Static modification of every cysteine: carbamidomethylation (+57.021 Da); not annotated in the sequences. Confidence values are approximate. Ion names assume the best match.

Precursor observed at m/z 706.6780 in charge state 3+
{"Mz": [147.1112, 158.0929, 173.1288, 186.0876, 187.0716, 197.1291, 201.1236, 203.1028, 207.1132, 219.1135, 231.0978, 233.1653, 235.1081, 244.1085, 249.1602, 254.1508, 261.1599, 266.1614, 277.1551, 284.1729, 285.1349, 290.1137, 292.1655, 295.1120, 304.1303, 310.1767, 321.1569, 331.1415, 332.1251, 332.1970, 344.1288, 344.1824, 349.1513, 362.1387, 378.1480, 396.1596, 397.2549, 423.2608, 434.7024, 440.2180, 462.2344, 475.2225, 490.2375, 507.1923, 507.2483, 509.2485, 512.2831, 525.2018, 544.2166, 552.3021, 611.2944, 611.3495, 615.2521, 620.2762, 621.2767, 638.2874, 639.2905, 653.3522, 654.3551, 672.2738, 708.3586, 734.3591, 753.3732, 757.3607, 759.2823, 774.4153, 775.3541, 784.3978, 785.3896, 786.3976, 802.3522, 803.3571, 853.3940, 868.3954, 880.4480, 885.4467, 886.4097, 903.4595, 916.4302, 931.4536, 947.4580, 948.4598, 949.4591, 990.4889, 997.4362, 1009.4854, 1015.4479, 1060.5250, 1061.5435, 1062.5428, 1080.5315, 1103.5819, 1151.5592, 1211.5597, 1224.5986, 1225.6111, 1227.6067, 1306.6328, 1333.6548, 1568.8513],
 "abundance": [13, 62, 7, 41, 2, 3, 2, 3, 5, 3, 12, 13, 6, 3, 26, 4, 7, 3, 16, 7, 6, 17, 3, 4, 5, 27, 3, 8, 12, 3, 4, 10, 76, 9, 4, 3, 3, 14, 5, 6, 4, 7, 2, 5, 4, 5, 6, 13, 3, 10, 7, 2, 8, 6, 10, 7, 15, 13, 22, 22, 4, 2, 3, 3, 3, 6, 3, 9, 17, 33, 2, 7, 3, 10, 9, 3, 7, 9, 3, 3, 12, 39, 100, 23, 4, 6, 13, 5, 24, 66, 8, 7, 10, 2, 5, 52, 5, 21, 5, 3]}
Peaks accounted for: [(147.11, "y1 +K"), (284.17, "y2 +H"), (397.25, "y3 +L"), (512.28, "y4 +D"), (611.35, "y5 +V"), (774.42, "y6 +Y"), (903.46, "y7 +E"), (990.49, "y8 +S"), (1103.58, "y9 +L"), (1333.65, "y11 +TE"), (285.13, "b2 +HF"), (544.22, "b5 +SDG"), (615.25, "b6 +A"), (672.27, "b7 +G"), (886.41, "b9 +LT"), (1015.45, "b10 +E"), (266.16, "y2-H2O"), (885.45, "y7-H2O"), (868.40, "b9-H2O"), (434.70, "b9-H2O 2+"), (997.44, "b10-H2O")]
Matches: {"HFSDGAGLTELSEYVDLHK": "90%"}
Molecular formula: C94H140N24O32; Theoretical neutral mass: 2117.0065 Da; Matched intensity: 14%; Backbone bonds with an ion: 15 of 18; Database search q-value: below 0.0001; Protein match: IclR family transcriptional regulator (FUT82_01070, A0A0B7GR57); Residues: 21-39; Precursor neutral mass: 2117.012 Da
Likely interfering peptide: LFAAETAMEVTTK, 2+, precursor 706.36. Ions: b2 261.16, b3 332.20, y6 708.36, y8 880.45, y9 1009.49, y10 1080.53, y11 1151.56

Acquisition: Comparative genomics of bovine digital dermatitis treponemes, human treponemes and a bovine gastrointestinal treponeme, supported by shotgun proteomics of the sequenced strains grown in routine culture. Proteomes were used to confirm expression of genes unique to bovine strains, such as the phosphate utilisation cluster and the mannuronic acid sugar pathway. Sample details: organism: Treponema phagedenis; material: cell pellet. The protease used was trypsin. For these measurements the instrument was Q Exactive.